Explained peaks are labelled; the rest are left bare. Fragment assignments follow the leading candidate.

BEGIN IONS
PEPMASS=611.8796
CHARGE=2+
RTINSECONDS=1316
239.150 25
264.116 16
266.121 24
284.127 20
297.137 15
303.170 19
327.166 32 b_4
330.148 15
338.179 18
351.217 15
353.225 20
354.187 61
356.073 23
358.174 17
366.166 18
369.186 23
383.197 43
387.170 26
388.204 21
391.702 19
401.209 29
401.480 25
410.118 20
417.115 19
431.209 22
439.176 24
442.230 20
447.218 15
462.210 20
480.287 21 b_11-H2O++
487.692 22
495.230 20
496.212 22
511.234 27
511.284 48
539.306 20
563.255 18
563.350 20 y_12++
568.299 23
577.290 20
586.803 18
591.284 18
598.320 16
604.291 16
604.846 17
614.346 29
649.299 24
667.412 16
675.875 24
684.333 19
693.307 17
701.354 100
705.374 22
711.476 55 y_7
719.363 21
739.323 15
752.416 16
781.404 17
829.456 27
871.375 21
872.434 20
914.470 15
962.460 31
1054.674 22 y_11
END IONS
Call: PAGTGKPLIAAVK
Estimated confidence: 60%
Observed mass: 1221.745 Da

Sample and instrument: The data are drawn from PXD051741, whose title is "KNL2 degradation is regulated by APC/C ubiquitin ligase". The sample was obtained from Arabidopsis thaliana. Recorded for this sample: extract: IgG bead affinity purification, in-gel tryptic digest. Cleavage enzyme: trypsin. MS instrument: maXis.